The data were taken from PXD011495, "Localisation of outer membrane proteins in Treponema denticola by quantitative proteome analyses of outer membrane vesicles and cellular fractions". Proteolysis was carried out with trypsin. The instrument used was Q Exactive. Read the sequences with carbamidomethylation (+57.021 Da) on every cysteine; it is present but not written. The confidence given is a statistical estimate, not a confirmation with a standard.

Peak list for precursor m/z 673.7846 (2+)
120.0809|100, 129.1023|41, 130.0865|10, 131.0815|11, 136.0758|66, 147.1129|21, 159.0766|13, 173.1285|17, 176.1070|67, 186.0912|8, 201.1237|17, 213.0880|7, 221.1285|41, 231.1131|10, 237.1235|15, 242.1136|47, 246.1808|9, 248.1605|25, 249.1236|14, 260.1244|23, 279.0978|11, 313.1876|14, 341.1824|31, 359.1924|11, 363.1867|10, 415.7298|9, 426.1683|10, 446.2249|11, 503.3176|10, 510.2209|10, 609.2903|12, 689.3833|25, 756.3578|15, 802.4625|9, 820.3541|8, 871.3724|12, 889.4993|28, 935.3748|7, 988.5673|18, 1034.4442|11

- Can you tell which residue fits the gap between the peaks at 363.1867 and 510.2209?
  The gap equals 147.0342 and corresponds to methionine (M) with oxidation, which has a residue mass of 147.0354.

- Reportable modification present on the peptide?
  Yes, namely oxidation on M7.

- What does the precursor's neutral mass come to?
  The value is 1345.555 Da, the product of (m/z − 1.00728) and 2.

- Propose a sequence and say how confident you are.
  * FTYDFYM(ox)DTK: 0.99

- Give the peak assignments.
  120.0809 [Imm-F]; 129.1023 [y1-H2O]; 130.0865 [y1-NH3]; 136.0758 [Imm-Y]; 147.1129 [y1]; 221.1285 [a2]; 231.1131 [b2-H2O]; 248.1605 [y2]; 249.1236 [b2]; 363.1867 [y3]; 426.1683 [YDF internal]; 446.2249 [y4-CH4SO]; 510.2209 [y4]; 609.2903 [y5-CH4SO]; 756.3578 [y6-CH4SO]; 820.3541 [y6]; 935.3748 [y7]; 1034.4442 [y8-CH4SO]

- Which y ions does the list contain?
  y1, y2, y3, y4, y6 and y7.

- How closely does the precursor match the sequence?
  Calculation gives m/z 673.7841, hence an error of +0.7 ppm.